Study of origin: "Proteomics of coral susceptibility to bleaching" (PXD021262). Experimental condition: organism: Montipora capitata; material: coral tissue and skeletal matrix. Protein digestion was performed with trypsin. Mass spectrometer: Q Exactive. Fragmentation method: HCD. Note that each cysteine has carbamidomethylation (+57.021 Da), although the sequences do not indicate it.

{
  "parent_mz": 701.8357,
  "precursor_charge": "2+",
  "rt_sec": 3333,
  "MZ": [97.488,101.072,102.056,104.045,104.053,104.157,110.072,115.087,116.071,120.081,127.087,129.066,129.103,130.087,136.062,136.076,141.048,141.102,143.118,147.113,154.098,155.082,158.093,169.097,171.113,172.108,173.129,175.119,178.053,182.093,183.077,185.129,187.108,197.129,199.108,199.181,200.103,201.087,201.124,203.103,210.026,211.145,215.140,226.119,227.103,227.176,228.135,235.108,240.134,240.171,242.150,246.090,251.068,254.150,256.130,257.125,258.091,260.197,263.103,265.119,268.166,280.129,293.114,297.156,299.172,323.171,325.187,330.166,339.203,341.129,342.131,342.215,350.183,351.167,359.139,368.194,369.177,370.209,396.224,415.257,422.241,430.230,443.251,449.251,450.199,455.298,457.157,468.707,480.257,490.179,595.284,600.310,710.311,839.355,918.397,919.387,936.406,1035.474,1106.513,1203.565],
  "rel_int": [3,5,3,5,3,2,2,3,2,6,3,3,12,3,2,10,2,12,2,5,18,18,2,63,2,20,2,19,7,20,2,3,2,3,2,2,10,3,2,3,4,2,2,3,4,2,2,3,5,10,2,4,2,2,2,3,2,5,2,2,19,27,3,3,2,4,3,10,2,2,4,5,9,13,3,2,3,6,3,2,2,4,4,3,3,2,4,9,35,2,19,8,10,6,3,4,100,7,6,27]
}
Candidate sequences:
1. QAPAVPEDDGFTR	0.99
Formula: C60H91N17O22
Calculated monoisotopic mass: 1401.6525 Da
Matched intensity: 67%
Bond coverage: 9 of 12
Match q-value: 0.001
Residues whose order the peaks leave open: Q1-A2, G10-T12
Fragment assignments:
| m/z | ion |
|---|---|
| 175.119 | y_1 |
| 480.257 | y_4 |
| 595.284 | y_5 |
| 710.311 | y_6 |
| 839.355 | y_7 |
| 936.406 | y_8 |
| 468.707 | y_8^2 |
| 1035.474 | y_9 |
| 1106.513 | y_10 |
| 1203.565 | y_11 |
| 200.103 | b_2 |
| 297.156 | b_3 |
| 368.194 | b_4 |
| 158.093 | y_1-NH3 |
| 918.397 | y_8-H2O |
| 919.387 | y_8-NH3 |
| 182.093 | b_2-H2O |
| 183.077 | b_2-NH3 |
| 280.129 | b_3-NH3 |
| 350.183 | b_4-H2O |
| 351.167 | b_4-NH3 |
| 449.251 | b_5-H2O |
| 101.072 | a_1 |
| 172.108 | a_2 |
| 141.102 | internal AP-CO |
| 143.118 | internal AV-CO |
| 169.097 | internal AP |
| 171.113 | internal AV |
| 197.129 | internal VP |
| 199.108 | internal PE-CO |
| 227.103 | internal PE |
| 240.134 | internal APA |
| 268.166 | internal PAV |
| 339.203 | internal APAV |
| 342.131 | internal PED |
| 457.157 | internal PEDD |
| 102.056 | E immonium |
| 120.081 | F immonium |